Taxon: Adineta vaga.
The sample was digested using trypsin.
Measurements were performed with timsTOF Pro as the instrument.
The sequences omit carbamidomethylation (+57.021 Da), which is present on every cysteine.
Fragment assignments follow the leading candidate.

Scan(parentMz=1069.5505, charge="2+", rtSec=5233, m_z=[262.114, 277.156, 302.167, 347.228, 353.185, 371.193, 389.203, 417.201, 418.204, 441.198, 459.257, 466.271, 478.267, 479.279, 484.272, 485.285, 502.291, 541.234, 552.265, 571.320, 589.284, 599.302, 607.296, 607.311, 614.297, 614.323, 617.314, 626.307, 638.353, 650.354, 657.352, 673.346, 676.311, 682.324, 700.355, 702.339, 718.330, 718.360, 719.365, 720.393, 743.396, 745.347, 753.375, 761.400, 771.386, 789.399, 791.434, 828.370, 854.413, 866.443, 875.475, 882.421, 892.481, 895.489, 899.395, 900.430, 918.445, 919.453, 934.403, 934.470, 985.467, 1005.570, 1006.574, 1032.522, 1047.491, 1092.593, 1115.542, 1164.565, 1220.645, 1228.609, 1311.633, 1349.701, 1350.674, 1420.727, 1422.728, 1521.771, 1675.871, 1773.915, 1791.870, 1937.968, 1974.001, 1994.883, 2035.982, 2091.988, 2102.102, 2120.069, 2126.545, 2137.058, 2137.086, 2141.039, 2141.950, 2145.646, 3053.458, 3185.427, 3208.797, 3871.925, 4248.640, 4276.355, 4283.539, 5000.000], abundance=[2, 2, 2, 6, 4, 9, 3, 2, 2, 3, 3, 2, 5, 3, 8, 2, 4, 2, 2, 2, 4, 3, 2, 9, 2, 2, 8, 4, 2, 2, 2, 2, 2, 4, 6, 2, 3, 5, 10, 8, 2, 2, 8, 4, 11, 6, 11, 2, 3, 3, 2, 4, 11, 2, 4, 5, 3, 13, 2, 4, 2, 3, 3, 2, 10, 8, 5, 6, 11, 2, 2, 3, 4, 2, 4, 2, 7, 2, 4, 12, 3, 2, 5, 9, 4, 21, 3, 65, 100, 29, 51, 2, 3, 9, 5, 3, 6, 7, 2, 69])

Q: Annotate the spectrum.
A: y3 at 347.228, y4 at 478.267, y5 at 607.311, y6 at 720.393, y7 at 791.434, y8 at 892.481, y9 at 1005.570, y10 at 1092.593, y11 at 1220.645, y12 at 1349.701, y13 at 1420.727, y14 at 1521.771, y14 2+ at 761.400, y18 at 1937.968, b3 at 302.167, b4 at 389.203, b5 at 502.291, b6 at 617.314, b7 at 718.360, b8 at 789.399, b9 at 918.445, b17 at 1791.870, y16-H2O 2+ at 866.443, b4-H2O at 371.193, b5-H2O at 484.272, b6-H2O at 599.302, b7-H2O at 700.355, b8-H2O at 771.386, b9-H2O at 900.430, b12-H2O at 1228.609, b19-H2O at 1974.001, internal TSID at 417.201, y9 M+1 at 1006.574

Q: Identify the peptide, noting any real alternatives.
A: SITSIDTAEQSLTALEMISK
Confidence in the match: 99%

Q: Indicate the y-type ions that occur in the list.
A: y3, y4, y5, y6, y7, y8, y9, y10, y11, y12, y13, y14 and y18.

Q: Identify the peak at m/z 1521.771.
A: The m/z 1521.771 peak is y14, meaning the last 14 residues (TAEQSLTALEMISK), charge 1+.